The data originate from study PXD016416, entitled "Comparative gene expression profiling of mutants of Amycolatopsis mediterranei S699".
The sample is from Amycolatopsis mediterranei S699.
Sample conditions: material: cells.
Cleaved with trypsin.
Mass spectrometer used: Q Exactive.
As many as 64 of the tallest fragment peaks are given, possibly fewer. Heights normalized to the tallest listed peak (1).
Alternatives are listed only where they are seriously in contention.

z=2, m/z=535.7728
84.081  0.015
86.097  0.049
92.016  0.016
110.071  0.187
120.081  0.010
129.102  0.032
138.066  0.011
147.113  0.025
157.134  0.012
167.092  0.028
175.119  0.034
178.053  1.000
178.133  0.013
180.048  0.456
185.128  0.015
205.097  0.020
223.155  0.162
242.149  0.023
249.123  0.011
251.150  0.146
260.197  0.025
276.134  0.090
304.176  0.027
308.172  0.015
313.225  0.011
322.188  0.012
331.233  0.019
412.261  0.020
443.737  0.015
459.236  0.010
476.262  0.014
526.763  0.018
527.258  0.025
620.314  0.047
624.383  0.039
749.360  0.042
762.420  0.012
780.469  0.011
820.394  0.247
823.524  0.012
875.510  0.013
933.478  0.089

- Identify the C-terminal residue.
  Arginine, R.

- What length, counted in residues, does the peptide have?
  Number of residues: 10.

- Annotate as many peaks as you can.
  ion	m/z
y1	175.12
y4	476.26
y6	620.31
y7	749.36
y8	820.39
y9	933.48
b2	251.15
b3	322.19
y4-NH3	459.24
b3-H2O	304.18
a2	223.16
precursor-H2O^2	526.76
precursor-NH3^2	527.26
imm. L/I	86.10
imm. H	110.07
imm. F	120.08

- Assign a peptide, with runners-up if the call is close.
  HLAEGSPFGR
Chance of being right: 0.99

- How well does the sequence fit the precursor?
  +0.5 ppm, based on a calculated m/z of 535.7725.

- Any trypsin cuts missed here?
  Zero.

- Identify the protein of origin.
  NADPH:quinone reductase and related Zn-dependent oxidoreductase (RAM_18030, A0A9R0NWT2), residues 315 to 324.